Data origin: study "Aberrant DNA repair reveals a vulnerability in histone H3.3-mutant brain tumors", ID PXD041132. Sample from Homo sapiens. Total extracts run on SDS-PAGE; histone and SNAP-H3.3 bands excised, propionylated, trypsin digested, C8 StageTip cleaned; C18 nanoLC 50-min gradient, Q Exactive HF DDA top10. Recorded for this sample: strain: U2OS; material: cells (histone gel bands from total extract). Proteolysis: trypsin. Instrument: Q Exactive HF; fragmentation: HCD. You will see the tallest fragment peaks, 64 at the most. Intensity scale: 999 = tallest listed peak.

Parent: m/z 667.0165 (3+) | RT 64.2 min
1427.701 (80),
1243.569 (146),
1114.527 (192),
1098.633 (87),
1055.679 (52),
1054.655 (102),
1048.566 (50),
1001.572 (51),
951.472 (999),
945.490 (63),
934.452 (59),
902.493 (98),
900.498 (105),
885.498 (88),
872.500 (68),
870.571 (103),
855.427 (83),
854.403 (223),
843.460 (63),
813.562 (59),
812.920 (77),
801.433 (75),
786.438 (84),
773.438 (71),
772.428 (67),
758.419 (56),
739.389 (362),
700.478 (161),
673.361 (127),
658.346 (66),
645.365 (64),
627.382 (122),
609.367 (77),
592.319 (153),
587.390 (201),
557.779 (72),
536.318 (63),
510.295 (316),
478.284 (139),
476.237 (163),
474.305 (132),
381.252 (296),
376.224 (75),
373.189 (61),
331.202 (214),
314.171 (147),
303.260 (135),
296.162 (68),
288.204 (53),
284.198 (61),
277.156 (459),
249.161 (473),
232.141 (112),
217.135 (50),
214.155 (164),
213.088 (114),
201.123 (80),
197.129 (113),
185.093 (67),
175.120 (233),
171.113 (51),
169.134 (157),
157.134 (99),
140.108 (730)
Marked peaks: 175.12: y1, 232.14: y2, 331.20: y3, 478.28: y4, 592.32: y5, 739.39: y6, 854.40: y7, 951.47: y8, 476.24: y8++, 1114.53: y9, 557.78: y9++, 1243.57: y10, 1427.70: y11, 277.16: b2, 376.22: b3, 885.50: b7, 1048.57: b8, 934.45: y8-NH3, 249.16: a2, 169.13: VP-CO internal, 185.09: PD-CO internal, 197.13: VP internal, 213.09: PD internal, 284.20: VK(+56.03) internal, 296.16: K(+56.03)E-H2O internal, 314.17: K(+56.03)E internal, 381.25: PVK(+56.03) internal, 510.30: PVK(+56.03)E internal
Peptide call: LYVPVK(+56.03)EYPDFNFVGR
Certainty: very likely
Mods: propionylation on K6; Monoisotopic mass: 1998.0251 Da; Precursor mass error: +1.3 ppm; Intensity explained: 60%; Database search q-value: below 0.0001; Taxon: Homo sapiens; Order not shown by the fragments: L1-Y2, P4-V5